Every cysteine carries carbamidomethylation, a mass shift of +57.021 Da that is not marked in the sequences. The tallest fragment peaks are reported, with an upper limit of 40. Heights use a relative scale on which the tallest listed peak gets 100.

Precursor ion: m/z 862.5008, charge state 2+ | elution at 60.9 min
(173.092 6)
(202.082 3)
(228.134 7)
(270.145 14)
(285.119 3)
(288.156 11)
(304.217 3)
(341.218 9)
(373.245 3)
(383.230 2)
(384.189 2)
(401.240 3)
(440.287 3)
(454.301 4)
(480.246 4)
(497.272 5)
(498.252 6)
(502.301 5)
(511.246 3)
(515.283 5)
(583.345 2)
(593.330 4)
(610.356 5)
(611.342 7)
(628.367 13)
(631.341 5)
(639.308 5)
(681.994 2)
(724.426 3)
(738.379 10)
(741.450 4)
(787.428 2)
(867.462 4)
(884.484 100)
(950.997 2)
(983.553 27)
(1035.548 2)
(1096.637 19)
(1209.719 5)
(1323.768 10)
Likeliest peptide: SSLINLLVPGVEQQVK
Est. probability: 0.99
Other candidates: none close
Mods: none
Calculated mass: 1722.9880 Da
Bond coverage: 9 of 15
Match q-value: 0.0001
Observed mass: 1722.987 Da
Residues the ladder does not order: S1-L3, G10-V11, Q13-K16
Labelled peaks: 228.134 internal-IN, 270.145 b3-H2O, 288.156 b3, 341.218 internal-LIN, 373.245 a4, 383.230 b4-H2O, 401.240 b4, 440.287 internal-NLLV, 454.301 internal-LINL, 497.272 b5-H2O, 498.252 b5-NH3, 502.301 y4, 515.283 b5, 610.356 b6-H2O, 611.342 b6-NH3, 628.367 b6, 631.341 y5, 639.308 internal-PGVEQQ, 724.426 b7-NH3, 741.450 b7, 787.428 y7, 867.462 y8-NH3, 884.484 y8, 983.553 y9, 1096.637 y10, 1209.719 y11, 1323.768 y12

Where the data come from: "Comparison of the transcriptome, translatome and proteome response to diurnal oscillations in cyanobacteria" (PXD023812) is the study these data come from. Sample: Synechocystis sp. PCC 6803 substr. GT-I. Conditions of this sample: strain: PCC 6803 substrain GT-I; material: cells; medium: BG-11; setting: turbidostat photobioreactor, artificial day-night light regime, 7% CO2. Protein cleavage by trypsin. Instrument: Q Exactive HF; fragmentation: HCD.